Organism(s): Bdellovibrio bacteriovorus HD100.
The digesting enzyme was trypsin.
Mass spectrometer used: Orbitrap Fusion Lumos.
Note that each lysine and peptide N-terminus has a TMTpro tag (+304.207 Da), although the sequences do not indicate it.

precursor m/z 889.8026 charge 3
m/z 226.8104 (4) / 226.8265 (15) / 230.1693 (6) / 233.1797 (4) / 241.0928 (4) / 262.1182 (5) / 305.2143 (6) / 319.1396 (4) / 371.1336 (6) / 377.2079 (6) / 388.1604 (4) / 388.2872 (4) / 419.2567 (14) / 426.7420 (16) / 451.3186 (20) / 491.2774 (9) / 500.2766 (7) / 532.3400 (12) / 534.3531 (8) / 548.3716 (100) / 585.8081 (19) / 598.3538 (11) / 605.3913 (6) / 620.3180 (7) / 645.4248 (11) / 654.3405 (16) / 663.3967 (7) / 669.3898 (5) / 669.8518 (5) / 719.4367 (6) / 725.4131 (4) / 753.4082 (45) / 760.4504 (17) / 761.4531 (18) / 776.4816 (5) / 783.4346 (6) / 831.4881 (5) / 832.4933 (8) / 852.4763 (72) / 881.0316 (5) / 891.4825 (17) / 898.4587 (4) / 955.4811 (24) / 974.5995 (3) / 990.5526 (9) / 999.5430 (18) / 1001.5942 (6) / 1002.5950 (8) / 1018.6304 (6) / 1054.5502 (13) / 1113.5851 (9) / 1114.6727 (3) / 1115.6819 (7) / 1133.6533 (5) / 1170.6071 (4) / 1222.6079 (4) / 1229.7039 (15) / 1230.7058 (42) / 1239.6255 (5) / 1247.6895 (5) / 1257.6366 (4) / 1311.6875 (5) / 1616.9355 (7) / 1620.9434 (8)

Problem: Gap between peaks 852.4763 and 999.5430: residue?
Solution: A difference of 147.0667 is observed; it matches phenylalanine (F), residue mass 147.0684.

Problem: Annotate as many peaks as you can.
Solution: 451.3186 (y1 +K), 598.3538 (y2 +M[Oxidation]), 669.3898 (y3 +A), 783.4346 (y4 +N), 898.4587 (y5 +D), 955.4811 (y6 +G), 1054.5502 (y7 +V), 1311.6875 (y10 +GSL), 491.2774 (b2 +AD), 654.3405 (b3 +Y), 753.4082 (b4 +V), 852.4763 (b5 +V), 999.5430 (b6 +F), 1113.5851 (b7 +N), 1170.6071 (b8 +G), 1257.6366 (b9 +S), 534.3531 (y2-CH4SO), 605.3913 (y3-CH4SO), 719.4367 (y4-CH4SO), 891.4825 (y6-CH4SO), 990.5526 (y7-CH4SO), 1247.6895 (y10-CH4SO), 1239.6255 (b9-H2O), 725.4131 (a4), 319.1396 (internal-FNG), 305.2143 (intact tag)

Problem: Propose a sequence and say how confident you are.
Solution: ADYVVFNGSVGSLVGDNAM[Oxidation]K (0.99)
Apparently also in the isolation window: NLIDAGILDPK (2+, m/z 889.04): 532.3400 (b2), 548.3716 (y2), 645.4248 (b3), 663.3967 (y3), 760.4504 (b4), 776.4816 (y4), 831.4881 (b5), 1001.5942 (b7), 1114.6727 (b8), 1229.7039 (b9)